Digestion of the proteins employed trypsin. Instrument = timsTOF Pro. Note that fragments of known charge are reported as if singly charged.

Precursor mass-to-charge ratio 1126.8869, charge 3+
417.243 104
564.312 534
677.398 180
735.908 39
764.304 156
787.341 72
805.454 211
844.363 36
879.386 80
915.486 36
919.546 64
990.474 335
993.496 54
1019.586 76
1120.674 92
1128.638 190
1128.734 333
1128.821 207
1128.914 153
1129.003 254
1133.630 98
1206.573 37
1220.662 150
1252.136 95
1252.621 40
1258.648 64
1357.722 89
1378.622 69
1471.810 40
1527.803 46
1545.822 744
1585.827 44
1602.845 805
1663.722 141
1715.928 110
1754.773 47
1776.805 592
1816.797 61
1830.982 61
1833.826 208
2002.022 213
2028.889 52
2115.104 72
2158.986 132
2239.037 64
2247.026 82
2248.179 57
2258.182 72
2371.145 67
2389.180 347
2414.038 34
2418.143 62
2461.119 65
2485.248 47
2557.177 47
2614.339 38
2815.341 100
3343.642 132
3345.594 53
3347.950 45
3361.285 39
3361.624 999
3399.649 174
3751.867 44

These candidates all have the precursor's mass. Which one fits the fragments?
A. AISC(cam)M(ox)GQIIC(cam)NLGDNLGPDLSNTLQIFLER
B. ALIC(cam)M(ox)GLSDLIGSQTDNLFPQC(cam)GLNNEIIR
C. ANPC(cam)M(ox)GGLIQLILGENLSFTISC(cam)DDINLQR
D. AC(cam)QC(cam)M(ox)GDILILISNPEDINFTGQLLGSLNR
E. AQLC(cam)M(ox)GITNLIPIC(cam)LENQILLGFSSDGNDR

A, that is, AISC(cam)M(ox)GQIIC(cam)NLGDNLGPDLSNTLQIFLER. Number of matched b and y ions: 22 for A, 0 for B, 0 for C, 0 for D and 0 for E.

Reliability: high, 99%
Ion assignments: 417.243: y3, 564.312: y4, 677.398: y5, 764.304: b7, 805.454: y6, 915.486: y16^2, 990.474: b9, 1019.586: y8, 1133.630: y9, 1220.662: y10, 1527.803: y13-18, 1545.822: y13, 1585.827: y14-17, 1602.845: y14, 1663.722: b15, 1715.928: y15, 1776.805: b16, 1816.797: b17-17, 1833.826: b17, 2002.022: y18, 2028.889: b19-17, 2115.104: y19, 2158.986: b20, 2389.180: y21, 2461.119: b23, 2485.248: y22-17, 2557.177: b24-17, 2815.341: b26